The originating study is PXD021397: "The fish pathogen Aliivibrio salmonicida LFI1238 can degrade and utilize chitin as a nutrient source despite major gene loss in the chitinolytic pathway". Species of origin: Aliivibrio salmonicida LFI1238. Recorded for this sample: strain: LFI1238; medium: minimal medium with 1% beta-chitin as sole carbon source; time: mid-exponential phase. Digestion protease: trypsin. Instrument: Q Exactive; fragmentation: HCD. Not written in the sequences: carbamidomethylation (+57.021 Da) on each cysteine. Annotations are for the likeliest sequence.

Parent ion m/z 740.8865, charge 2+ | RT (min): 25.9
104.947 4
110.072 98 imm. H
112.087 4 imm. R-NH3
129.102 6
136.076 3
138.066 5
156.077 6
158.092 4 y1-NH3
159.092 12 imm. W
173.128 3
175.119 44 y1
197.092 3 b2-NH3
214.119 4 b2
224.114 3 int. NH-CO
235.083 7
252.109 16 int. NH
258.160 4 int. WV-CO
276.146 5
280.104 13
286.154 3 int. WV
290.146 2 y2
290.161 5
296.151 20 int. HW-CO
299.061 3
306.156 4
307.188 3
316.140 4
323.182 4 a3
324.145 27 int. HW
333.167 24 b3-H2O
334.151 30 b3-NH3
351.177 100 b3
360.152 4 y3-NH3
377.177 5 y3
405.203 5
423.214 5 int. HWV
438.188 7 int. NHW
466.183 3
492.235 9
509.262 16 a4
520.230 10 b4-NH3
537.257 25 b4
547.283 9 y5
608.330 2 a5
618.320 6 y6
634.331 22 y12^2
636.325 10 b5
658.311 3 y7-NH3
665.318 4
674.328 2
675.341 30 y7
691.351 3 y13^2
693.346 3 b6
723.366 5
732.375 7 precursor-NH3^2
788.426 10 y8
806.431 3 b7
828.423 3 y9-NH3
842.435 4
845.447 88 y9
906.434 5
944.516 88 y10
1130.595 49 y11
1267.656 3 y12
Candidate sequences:
  VNHWVGLGAGLSDR - 99%
PTMs: none
Formula: C65H101N21O19
Calculated monoisotopic mass: 1479.7583 Da
Precursor mass error: +0.1 ppm
Share of listed intensity explained: 88%
Bonds covered: 12 of 13
Protein match: Small ribosomal subunit protein bS16 (rpsP, B6EGB9)
Protein positions: 71-84
Taxon: Aliivibrio salmonicida
Observed mass: 1479.758 Da